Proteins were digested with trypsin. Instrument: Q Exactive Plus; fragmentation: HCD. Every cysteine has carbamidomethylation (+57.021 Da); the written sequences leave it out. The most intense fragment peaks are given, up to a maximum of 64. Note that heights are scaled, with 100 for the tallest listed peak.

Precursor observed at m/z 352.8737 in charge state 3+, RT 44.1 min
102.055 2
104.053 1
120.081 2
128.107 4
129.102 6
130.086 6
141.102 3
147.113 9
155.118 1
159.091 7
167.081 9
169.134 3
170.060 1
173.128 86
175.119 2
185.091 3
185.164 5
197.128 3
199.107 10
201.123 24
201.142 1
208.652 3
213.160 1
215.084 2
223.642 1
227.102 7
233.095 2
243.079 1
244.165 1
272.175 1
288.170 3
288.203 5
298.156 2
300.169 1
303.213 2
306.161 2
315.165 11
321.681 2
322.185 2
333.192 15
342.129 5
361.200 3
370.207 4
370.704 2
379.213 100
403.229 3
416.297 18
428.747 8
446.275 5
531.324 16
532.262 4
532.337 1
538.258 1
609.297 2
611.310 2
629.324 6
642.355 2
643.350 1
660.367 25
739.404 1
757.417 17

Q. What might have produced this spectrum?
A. SLVPEDLRK
Estimated probability: 99%

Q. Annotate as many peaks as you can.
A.
- 102.055: immonium E
- 129.102: y1-H2O
- 130.086: y1-NH3
- 147.113: y1
- 169.134: int VP-CO
- 173.128: a2
- 185.164: int LV-CO
- 197.128: int VP
- 199.107: int PE-CO
- 201.123: b2
- 208.652: y3^2+
- 213.160: int LV
- 227.102: int PE
- 303.213: y2
- 321.681: y5-H2O^2+
- 342.129: int PED
- 370.207: y6-H2O^2+
- 370.704: y6-NH3^2+
- 379.213: y6^2+
- 416.297: y3
- 428.747: y7^2+
- 531.324: y4
- 611.310: int PEDLR
- 642.355: y5-H2O
- 660.367: y5
- 739.404: y6-H2O
- 757.417: y6

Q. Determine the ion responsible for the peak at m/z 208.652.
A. m/z 208.652 corresponds to y3^2+, i.e. the last 3 residues (LRK), charge 2+.

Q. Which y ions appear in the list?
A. y1, y2, y3, y4, y5, y6 and y7.

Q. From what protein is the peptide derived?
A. Sec-independent protein translocase protein TATB, chloroplastic (AXG93_3472s1130, A0A176WMV6), residues 236 to 244.

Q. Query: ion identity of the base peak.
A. The signal at m/z 379.213 is annotated y6^2+: the last 6 residues (PEDLRK), charge 2+.